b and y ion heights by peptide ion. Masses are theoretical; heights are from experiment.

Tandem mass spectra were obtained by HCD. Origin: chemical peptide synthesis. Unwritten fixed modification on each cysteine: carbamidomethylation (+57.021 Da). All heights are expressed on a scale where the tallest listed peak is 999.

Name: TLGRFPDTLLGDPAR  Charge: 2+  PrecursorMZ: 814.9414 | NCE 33
175.119   140 "y1"
215.139   20 "b2"
343.209   999 "y3"
428.262   60 "b4"
515.257   20 "y5"
575.330   20 "b5"
787.410   160 "b7"
842.473   120 "y8"
957.500   10 "y9"
1001.541   20 "b9"
1054.553   80 "y10"
1114.625   20 "b10"
1171.647   10 "b11"
1201.621   40 "y11"
1286.674   549 "b12"
1454.764   20 "b14"

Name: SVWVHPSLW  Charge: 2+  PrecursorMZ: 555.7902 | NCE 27
187.108   400 "b2"
205.097   340 "y1"
318.181   50 "y2"
373.187   80 "b3"
405.213   10 "y3"
462.740   150 "y7^2"
472.255   30 "b4"
502.266   240 "y4"
512.274   10 "y8^2"
609.314   100 "b5"
639.325   150 "y5"
738.393   150 "y6"
793.399   40 "b7"
906.483   180 "b8"
924.473   999 "y7"

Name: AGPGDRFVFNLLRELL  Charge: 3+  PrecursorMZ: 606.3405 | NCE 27
129.066   179 "b2"
132.102   433 "y1"
226.119   30 "b3"
245.186   75 "y2"
283.140   30 "b4"
322.211   15 "y5^2"
378.753   75 "y6^2"
400.706   179 "b8^2"
435.774   30 "y7^2"
474.240   134 "b9^2"
509.308   60 "y8^2"
530.330   358 "y4"
531.262   239 "b10^2"
554.268   15 "b6"
587.804   119 "b11^2"
643.414   999 "y5"
701.337   89 "b7"
710.427   45 "y11^2"
722.396   60 "b13^2"
756.498   373 "y6"
767.941   75 "y12^2"
786.918   388 "b14^2"
796.451   328 "y13^2"
800.405   298 "b8"
843.460   358 "b15^2"
844.978   418 "y14^2"
870.541   403 "y7"
873.489   149 "y15^2"
947.473   104 "b9"
1017.609   164 "y8"
1061.516   104 "b10"

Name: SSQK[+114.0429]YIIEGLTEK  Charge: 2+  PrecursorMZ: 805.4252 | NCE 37
147.113   420 "y1"
175.071   100 "b2"
276.155   330 "y2"
303.130   90 "b3"
377.203   919 "y3"
395.221   30 "y7^2"
490.287   190 "y4"
545.268   170 "b4"
547.309   969 "y5"
676.351   839 "y6"
708.331   90 "b5"
789.435   989 "y7"
821.415   70 "b6"
902.519   839 "y8"
1065.583   999 "y9"
1120.563   40 "b9"
1307.721   170 "y10"

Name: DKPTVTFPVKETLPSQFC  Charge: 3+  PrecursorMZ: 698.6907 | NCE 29
179.048   999 "y1"
244.129   90 "b2"
326.117   729 "y2"
442.230   20 "b4"
454.175   30 "y3"
541.208   10 "y4"
541.298   70 "b5"
621.840   20 "b11^2"
638.260   250 "y5"
642.346   50 "b6"
653.329   10 "y11^2"
672.364   40 "b12^2"
728.906   150 "b13^2"
751.344   20 "y6"
789.414   120 "b7"
820.948   20 "b15^2"
884.978   80 "b16^2"
886.467   10 "b8"
958.512   40 "b17^2"
985.535   40 "b9"
1456.805   30 "b13"

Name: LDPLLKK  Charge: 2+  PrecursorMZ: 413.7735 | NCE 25
147.113   30 "y1"
229.118   440 "b2"
275.208   40 "y2"
299.718   839 "y5^2"
326.171   10 "b3"
357.231   50 "y6^2"
388.292   60 "y3"
439.255   10 "b4"
501.376   40 "y4"
552.339   10 "b5"
598.429   999 "y5"
713.456   150 "y6"

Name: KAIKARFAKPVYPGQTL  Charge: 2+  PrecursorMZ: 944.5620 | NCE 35
132.102   80 "y1"
200.139   50 "b2"
233.150   100 "y2"
313.223   100 "b3"
361.208   40 "y3"
418.230   30 "y4"
441.318   40 "b4"
507.832   50 "b9^2"
515.282   999 "y5"
556.359   100 "b10^2"
605.893   70 "b11^2"
668.457   80 "b6"
678.346   290 "y6"
687.424   200 "b12^2"
735.951   50 "b13^2"
815.525   40 "b7"
828.491   120 "b15^2"
874.467   80 "y8"
879.015   60 "b16^2"
886.562   150 "b8"
1014.657   649 "b9"
1210.778   300 "b11"
1373.842   799 "b12"
1376.769   40 "y12"
1447.806   60 "y13"
1527.916   70 "b14"
1575.901   40 "y14"